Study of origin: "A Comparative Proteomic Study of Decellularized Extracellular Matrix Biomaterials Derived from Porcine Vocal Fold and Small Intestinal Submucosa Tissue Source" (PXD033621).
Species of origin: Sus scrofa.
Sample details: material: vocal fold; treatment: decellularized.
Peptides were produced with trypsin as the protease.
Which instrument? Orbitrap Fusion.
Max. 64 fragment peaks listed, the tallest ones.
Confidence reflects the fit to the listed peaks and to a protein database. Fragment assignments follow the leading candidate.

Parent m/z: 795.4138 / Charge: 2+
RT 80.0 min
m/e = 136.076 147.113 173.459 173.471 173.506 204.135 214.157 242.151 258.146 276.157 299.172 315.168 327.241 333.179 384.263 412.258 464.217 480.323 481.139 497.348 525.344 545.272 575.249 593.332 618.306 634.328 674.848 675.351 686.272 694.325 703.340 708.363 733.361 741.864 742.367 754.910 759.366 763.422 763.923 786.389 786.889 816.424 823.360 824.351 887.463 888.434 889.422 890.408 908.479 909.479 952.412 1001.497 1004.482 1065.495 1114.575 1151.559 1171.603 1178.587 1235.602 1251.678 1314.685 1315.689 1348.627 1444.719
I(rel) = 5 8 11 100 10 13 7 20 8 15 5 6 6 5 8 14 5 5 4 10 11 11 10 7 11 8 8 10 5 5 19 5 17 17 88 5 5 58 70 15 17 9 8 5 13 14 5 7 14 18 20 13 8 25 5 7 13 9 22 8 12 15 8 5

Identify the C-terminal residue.
That is lysine (K).

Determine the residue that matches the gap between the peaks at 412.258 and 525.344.
Peak-to-peak difference 113.086; matches leucine or isoleucine (L/I), residue mass 113.084.

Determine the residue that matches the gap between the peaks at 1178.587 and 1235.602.
A gap of 57.015 fits glycine (G), residue mass 57.021.

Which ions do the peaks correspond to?
147.11 (y1), 214.16 (a3), 242.15 (b3), 258.15 (y2-H2O), 276.16 (y2), 384.26 (a5), 412.26 (b5), 497.35 (a6), 525.34 (b6), 618.31 (y10++), 674.85 (y11++), 675.35 (y11++ isotope), 694.33 (y5), 759.37 (y6-CH4SO), 763.42 (prec-CH4SO++), 763.92 (prec-CH4SO++ isotope), 823.36 (y6), 952.41 (y7), 1001.50 (y8-CH4SO), 1065.50 (y8), 1114.58 (y9-CH4SO), 1171.60 (y10-CH4SO), 1178.59 (y9), 1235.60 (y10), 1314.69 (b12), 1315.69 (b12 isotope)

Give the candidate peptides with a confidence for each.
AGLLGLLEEM[Oxidation]RDEK
Estimated confidence: confident

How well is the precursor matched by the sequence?
The error is 0.0 ppm, given a calculated m/z of 795.4138.

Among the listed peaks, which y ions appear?
y1, y2, y5, y6, y7, y8, y9, y10 and y11.

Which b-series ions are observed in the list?
b3, b5, b6 and b12.